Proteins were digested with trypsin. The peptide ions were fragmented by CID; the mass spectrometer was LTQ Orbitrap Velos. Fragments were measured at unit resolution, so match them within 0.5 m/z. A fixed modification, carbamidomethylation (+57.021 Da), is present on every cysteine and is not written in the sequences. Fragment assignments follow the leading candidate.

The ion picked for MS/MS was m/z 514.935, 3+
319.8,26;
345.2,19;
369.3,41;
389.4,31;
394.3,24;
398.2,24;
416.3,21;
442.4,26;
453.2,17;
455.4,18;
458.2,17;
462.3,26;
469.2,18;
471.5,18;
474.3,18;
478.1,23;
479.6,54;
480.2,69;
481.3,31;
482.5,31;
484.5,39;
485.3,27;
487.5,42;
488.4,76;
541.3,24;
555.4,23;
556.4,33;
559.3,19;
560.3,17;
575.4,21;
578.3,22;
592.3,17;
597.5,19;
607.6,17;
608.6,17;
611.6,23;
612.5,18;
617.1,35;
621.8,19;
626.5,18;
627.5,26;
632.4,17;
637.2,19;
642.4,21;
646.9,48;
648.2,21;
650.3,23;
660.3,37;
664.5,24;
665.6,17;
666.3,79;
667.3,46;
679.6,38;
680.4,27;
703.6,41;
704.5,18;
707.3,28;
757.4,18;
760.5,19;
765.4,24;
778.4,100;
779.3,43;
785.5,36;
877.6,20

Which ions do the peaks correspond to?
y5 578.3, y6 +E 707.3, y7 +A 778.4, y11 2+ 646.9, y12 2+ +I 703.6, b4 480.2, b6 +WV 765.4, b11 2+ or b5 666.3, y7 isotope 779.3

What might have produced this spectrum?
HINDWVAEK[Label:13C(6)15N(2)]TEGK[Label:13C(6)15N(2)] - 0.99

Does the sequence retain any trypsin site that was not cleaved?
No, none.

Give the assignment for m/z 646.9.
You are looking at y11 2+ at m/z 646.9, which corresponds to the last 11 residues (NDWVAEKTEGK), charge 2+.

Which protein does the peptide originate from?
Serpin B8 (SERPINB8, P50452), residues 131 to 143.

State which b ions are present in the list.
b4 and b6.